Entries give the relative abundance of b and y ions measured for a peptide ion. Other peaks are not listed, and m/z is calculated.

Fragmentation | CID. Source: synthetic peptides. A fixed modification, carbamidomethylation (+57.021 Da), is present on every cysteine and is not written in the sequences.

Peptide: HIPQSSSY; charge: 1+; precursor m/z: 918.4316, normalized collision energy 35
1. m=650.3256 h=6 = b6+
2. m=668.2886 h=100 = y6+
3. m=737.3577 h=2 = b7+
4. m=781.3727 h=5 = y7+

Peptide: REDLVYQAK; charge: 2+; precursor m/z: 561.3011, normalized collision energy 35
1. m=218.1499 h=21 = y2+
2. m=286.1510 h=3 = b2+
3. m=346.2085 h=7 = y3+
4. m=388.7005 h=5 = b6++
5. m=401.1779 h=48 = b3+
6. m=452.7298 h=4 = b7++
7. m=483.2505 h=1 = y8++
8. m=488.2484 h=6 = b8++
9. m=509.2718 h=29 = y4+
10. m=514.2620 h=18 = b4+
11. m=608.3402 h=6 = y5+
12. m=613.3304 h=100 = b5+
13. m=721.4243 h=35 = y6+
14. m=776.3937 h=48 = b6+
15. m=836.4512 h=5 = y7+
16. m=904.4523 h=67 = b7+
17. m=965.4938 h=3 = y8+
18. m=975.4894 h=53 = b8+

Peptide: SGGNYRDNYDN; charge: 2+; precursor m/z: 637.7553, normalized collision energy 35
1. m=248.0877 h=16 = y2+
2. m=316.1252 h=3 = b4+
3. m=375.6619 h=1 = b7++
4. m=411.1510 h=9 = y3+
5. m=432.6834 h=1 = b8++
6. m=479.1885 h=6 = b5+
7. m=514.2150 h=6 = b9++
8. m=525.1940 h=3 = y4+
9. m=537.2178 h=2 = y8++
10. m=565.7285 h=7 = y9++
11. m=571.7285 h=100 = b10++
12. m=594.2393 h=3 = y10++
13. m=750.3165 h=7 = b7+
14. m=796.3220 h=9 = y6+
15. m=864.3595 h=17 = b8+
16. m=959.3854 h=5 = y7+
17. m=1027.4229 h=37 = b9+
18. m=1142.4497 h=20 = b10+

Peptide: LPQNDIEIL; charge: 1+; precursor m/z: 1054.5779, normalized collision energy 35
1. m=339.2027 h=14 = b3+
2. m=453.2456 h=19 = b4+
3. m=568.2725 h=95 = b5+
4. m=602.3396 h=5 = y5+
5. m=681.3566 h=67 = b6+
6. m=810.3992 h=100 = b7+
7. m=844.4411 h=10 = y7+
8. m=923.4833 h=62 = b8+
9. m=941.4938 h=5 = y8+

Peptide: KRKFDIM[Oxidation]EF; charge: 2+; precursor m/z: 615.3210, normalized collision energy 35
1. m=285.2033 h=4 = b2+
2. m=295.1288 h=3 = y2+
3. m=394.7425 h=4 = b6++
4. m=413.2983 h=8 = b3+
5. m=442.1642 h=12 = y3+
6. m=468.2602 h=35 = b7++
7. m=532.7815 h=100 = b8++
8. m=551.2735 h=11 = y8++
9. m=555.2483 h=21 = y4+
10. m=560.3667 h=14 = b4+
11. m=670.2753 h=1 = y5+
12. m=675.3937 h=58 = b5+
13. m=788.4777 h=21 = b6+
14. m=817.3437 h=2 = y6+
15. m=935.5131 h=19 = b7+
16. m=945.4387 h=6 = y7+
17. m=1101.5398 h=3 = y8+

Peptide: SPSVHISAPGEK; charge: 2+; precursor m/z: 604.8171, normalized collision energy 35
1. m=185.0921 h=3 = b2+
2. m=272.1241 h=4 = b3+
3. m=276.1554 h=1 = y2+
4. m=333.1768 h=2 = y3+
5. m=371.1925 h=4 = b4+
6. m=419.7245 h=41 = y8++
7. m=430.2296 h=43 = y4+
8. m=469.2587 h=24 = y9++
9. m=501.2667 h=16 = y5+
10. m=508.2514 h=17 = b5+
11. m=512.7747 h=56 = y10++
12. m=531.7643 h=2 = b11++
13. m=561.3011 h=24 = y11++
14. m=588.2988 h=67 = y6+
15. m=621.3355 h=26 = b6+
16. m=701.3828 h=61 = y7+
17. m=708.3675 h=10 = b7+
18. m=779.4046 h=22 = b8+
19. m=838.4418 h=100 = y8+
20. m=876.4574 h=1 = b9+
21. m=933.4789 h=2 = b10+
22. m=937.5101 h=19 = y9+
23. m=1024.5422 h=14 = y10+
24. m=1062.5215 h=12 = b11+

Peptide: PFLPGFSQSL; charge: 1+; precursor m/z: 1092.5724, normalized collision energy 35
1. m=659.3552 h=10 = b6+
2. m=735.3672 h=100 = y7+
3. m=746.3872 h=3 = b7+
4. m=848.4512 h=22 = y8+
5. m=874.4457 h=8 = b8+
6. m=961.4778 h=8 = b9+

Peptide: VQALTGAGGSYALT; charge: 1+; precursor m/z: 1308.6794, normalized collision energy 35
1. m=513.3031 h=1 = b5+
2. m=641.3617 h=5 = b7+
3. m=668.3250 h=4 = y7+
4. m=698.3832 h=3 = b8+
5. m=739.3621 h=3 = y8+
6. m=755.4046 h=4 = b9+
7. m=796.3835 h=10 = y9+
8. m=842.4366 h=6 = b10+
9. m=897.4312 h=13 = y10+
10. m=1005.5000 h=19 = b11+
11. m=1010.5153 h=11 = y11+
12. m=1076.5371 h=44 = b12+
13. m=1081.5524 h=10 = y12+
14. m=1189.6212 h=100 = b13+

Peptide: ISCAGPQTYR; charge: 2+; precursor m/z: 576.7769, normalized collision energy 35
1. m=175.1190 h=2 = y1+
2. m=201.1234 h=3 = b2+
3. m=338.1823 h=9 = y2+
4. m=361.1540 h=7 = b3+
5. m=432.1911 h=17 = b4+
6. m=439.2299 h=13 = y3+
7. m=476.7189 h=100 = y8++
8. m=489.2126 h=12 = b5+
9. m=520.2349 h=21 = y9++
10. m=567.2885 h=23 = y4+
11. m=664.3413 h=47 = y5+
12. m=714.3239 h=5 = b7+
13. m=721.3628 h=93 = y6+
14. m=792.3999 h=45 = y7+
15. m=815.3716 h=3 = b8+
16. m=952.4305 h=18 = y8+
17. m=978.4349 h=3 = b9+
18. m=1039.4625 h=9 = y9+

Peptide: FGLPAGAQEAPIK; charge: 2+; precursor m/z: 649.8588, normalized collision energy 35
1. m=205.0972 h=1 = b2+
2. m=318.1812 h=3 = b3+
3. m=357.2496 h=6 = y3+
4. m=428.2867 h=4 = y4+
5. m=486.2711 h=3 = b5+
6. m=491.2718 h=100 = y10++
7. m=543.2925 h=2 = b6+
8. m=547.8138 h=11 = y11++
9. m=557.3293 h=2 = y5+
10. m=614.3297 h=9 = b7+
11. m=685.3879 h=4 = y6+
12. m=742.3882 h=1 = b8+
13. m=756.4250 h=3 = y7+
14. m=813.4465 h=9 = y8+
15. m=871.4308 h=2 = b9+
16. m=884.4836 h=4 = y9+
17. m=942.4680 h=7 = b10+
18. m=981.5364 h=33 = y10+
19. m=1152.6047 h=2 = b12+

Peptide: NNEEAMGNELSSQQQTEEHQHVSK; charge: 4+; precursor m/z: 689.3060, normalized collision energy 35
1. m=229.0931 h=2 = b2+
2. m=358.1357 h=2 = b3+
3. m=470.2722 h=2 = y4+
4. m=487.1783 h=5 = b4+
5. m=522.5816 h=3 = y13+++
6. m=547.7649 h=2 = y9++
7. m=558.2155 h=5 = b5+
8. m=589.2870 h=10 = y15+++
9. m=611.7942 h=3 = y10++
10. m=632.3011 h=2 = y16+++
11. m=670.3155 h=3 = y17+++
12. m=675.8235 h=17 = y11++
13. m=733.0028 h=8 = y19+++
14. m=739.8528 h=4 = y12++
15. m=746.2774 h=2 = b7+
16. m=756.6818 h=12 = y20+++
17. m=783.3688 h=25 = y13++
18. m=799.6960 h=15 = y21+++
19. m=826.8848 h=100 = y14++
20. m=842.7102 h=18 = y22+++
21. m=860.3203 h=2 = b8+
22. m=883.4268 h=35 = y15++
23. m=947.9481 h=7 = y16++
24. m=989.3629 h=16 = b9+
25. m=1033.4803 h=2 = y18++
26. m=1102.4470 h=1 = b10+

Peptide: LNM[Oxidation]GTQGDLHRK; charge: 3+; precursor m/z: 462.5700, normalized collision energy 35
1. m=220.6400 h=1 = y3++
2. m=228.1343 h=16 = b2+
3. m=277.1821 h=20 = y4++
4. m=303.2139 h=1 = y2+
5. m=334.6956 h=1 = y5++
6. m=363.2063 h=5 = y6++
7. m=375.1697 h=9 = b3+
8. m=427.2356 h=5 = y7++
9. m=440.2728 h=4 = y3+
10. m=477.7594 h=7 = y8++
11. m=506.2701 h=89 = y9++
12. m=553.3569 h=3 = y4+
13. m=579.7878 h=100 = y10++
14. m=620.2986 h=7 = b11++
15. m=636.8093 h=56 = y11++
16. m=833.3458 h=5 = b8+

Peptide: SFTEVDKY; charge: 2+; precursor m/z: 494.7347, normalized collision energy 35
1. m=182.0812 h=30 = y1+
2. m=235.1077 h=36 = b2+
3. m=310.1761 h=6 = y2+
4. m=336.1554 h=9 = b3+
5. m=377.6845 h=12 = y6++
6. m=425.2031 h=18 = y3+
7. m=465.1980 h=6 = b4+
8. m=524.2715 h=21 = y4+
9. m=564.2664 h=12 = b5+
10. m=653.3141 h=21 = y5+
11. m=679.2933 h=9 = b6+
12. m=754.3618 h=100 = y6+
13. m=807.3883 h=39 = b7+

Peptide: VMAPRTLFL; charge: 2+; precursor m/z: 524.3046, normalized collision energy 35
1. m=231.1162 h=38 = b2+
2. m=279.1703 h=23 = y2+
3. m=302.1533 h=19 = b3+
4. m=373.7316 h=2 = y6++
5. m=385.2231 h=2 = b7++
6. m=392.2544 h=6 = y3+
7. m=409.2502 h=22 = y7++
8. m=458.7573 h=44 = b8++
9. m=474.7704 h=9 = y8++
10. m=493.3021 h=6 = y4+
11. m=555.3072 h=2 = b5+
12. m=649.4032 h=1 = y5+
13. m=746.4559 h=55 = y6+
14. m=769.4389 h=27 = b7+
15. m=817.4930 h=100 = y7+
16. m=916.5073 h=19 = b8+
17. m=948.5335 h=3 = y8+